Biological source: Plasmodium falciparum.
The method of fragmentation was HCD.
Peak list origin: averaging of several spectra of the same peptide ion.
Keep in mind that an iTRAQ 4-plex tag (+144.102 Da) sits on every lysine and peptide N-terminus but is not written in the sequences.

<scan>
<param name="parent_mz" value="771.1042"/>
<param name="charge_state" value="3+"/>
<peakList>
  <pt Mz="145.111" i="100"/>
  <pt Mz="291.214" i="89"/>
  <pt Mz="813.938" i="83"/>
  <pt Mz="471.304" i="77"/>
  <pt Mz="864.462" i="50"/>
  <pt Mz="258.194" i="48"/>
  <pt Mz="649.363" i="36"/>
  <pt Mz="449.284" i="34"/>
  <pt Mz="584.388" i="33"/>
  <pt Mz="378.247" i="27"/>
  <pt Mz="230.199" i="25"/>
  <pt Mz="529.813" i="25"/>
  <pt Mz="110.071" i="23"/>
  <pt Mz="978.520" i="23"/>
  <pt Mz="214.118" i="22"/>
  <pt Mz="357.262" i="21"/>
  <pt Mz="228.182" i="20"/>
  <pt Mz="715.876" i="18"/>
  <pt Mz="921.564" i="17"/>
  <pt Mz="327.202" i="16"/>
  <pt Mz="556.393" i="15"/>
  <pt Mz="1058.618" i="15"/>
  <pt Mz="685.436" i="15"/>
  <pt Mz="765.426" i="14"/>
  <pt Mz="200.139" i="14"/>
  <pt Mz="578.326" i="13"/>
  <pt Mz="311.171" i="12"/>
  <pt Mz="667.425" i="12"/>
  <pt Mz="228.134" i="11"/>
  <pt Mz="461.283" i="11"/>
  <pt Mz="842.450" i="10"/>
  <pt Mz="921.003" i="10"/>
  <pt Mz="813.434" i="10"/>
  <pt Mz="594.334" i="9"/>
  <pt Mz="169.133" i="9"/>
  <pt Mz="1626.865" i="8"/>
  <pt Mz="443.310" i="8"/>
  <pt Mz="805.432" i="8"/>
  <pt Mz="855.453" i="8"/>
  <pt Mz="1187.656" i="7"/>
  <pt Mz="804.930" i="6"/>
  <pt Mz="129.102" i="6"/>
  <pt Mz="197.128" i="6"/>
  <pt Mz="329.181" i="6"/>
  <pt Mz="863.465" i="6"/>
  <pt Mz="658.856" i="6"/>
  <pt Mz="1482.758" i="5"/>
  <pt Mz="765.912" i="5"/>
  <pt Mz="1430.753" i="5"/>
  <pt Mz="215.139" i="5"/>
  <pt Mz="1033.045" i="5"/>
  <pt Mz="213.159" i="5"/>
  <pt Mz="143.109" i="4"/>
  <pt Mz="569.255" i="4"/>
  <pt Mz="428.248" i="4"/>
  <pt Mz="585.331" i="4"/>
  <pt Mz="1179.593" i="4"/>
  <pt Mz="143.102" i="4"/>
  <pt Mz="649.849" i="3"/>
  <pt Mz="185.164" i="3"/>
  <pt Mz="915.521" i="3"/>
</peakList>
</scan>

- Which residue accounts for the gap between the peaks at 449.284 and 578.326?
  A gap of 129.042 fits glutamate (E), residue mass 129.043.

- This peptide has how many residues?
  17 amino acid residues.

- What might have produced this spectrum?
  IVNITPVNEEHKAEASK
Confidence: confident
Lower-ranked matches: n/a

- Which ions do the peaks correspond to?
  291.214: y1 +K
378.247: y2 +S
449.284: y3 +A
578.326: y4 +E
649.363: y5 +A
921.564: y6 +K
461.283: y6^2+
1058.618: y7 +H
529.813: y7^2+
1187.656: y8 +E
594.334: y8^2+
658.856: y9^2+ +E
1430.753: y10 +N
715.876: y10^2+
1626.865: y12 +PV
813.938: y12^2+
864.462: y13^2+ +T
921.003: y14^2+ +I
258.194: b1 +I
357.262: b2 +V
471.304: b3 +N
584.388: b4 +I
685.436: b5 +T
585.331: y8-H2O^2+
649.849: y9-H2O^2+
804.930: y12-H2O^2+
805.432: y12-NH3^2+
855.453: y13-H2O^2+
667.425: b5-H2O
230.199: a1
443.310: a3
556.393: a4
169.133: int. PV-CO
197.128: int. PV
200.139: int. NI-CO
214.118: int. VN
215.139: int. IT
228.134: int. NI
311.171: int. PVN
327.202: int. VNI
329.181: int. NIT
428.248: int. VNIT
569.255: int. PVNEE
110.071: imm H
145.111: tag ion